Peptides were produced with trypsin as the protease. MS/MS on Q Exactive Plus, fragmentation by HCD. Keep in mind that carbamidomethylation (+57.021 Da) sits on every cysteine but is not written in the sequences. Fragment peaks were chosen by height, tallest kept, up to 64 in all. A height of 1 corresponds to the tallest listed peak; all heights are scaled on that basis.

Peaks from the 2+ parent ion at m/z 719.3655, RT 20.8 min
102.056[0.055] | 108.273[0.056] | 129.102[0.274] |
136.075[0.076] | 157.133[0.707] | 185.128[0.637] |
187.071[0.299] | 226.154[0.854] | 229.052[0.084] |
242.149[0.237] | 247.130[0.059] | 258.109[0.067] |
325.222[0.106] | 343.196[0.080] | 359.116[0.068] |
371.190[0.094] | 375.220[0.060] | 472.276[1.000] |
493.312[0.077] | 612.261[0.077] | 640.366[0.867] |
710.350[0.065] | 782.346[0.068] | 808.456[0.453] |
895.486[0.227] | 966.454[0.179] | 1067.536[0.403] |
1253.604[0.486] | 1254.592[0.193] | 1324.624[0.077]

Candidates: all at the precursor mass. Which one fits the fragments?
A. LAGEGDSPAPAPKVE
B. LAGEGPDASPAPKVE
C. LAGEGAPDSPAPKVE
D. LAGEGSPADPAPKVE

Chosen: A (LAGEGDSPAPAPKVE).

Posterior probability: 0.99
Assigned peaks: 247.130 y2, 375.220 y3, 472.276 y4, 640.366 y6, 808.456 y8, 895.486 y9, 1067.536 y11, 1253.604 y13, 1324.624 y14, 185.128 b2, 242.149 b3, 371.190 b4, 966.454 b11, 612.261 b7-18, 157.133 a2, 343.196 a4, 710.350 p-18^2, 187.071 internal-GE, 226.154 internal-PK, 258.109 internal-AGE, 325.222 internal-PKV, 493.312 internal-PAPKV, 102.056 imm E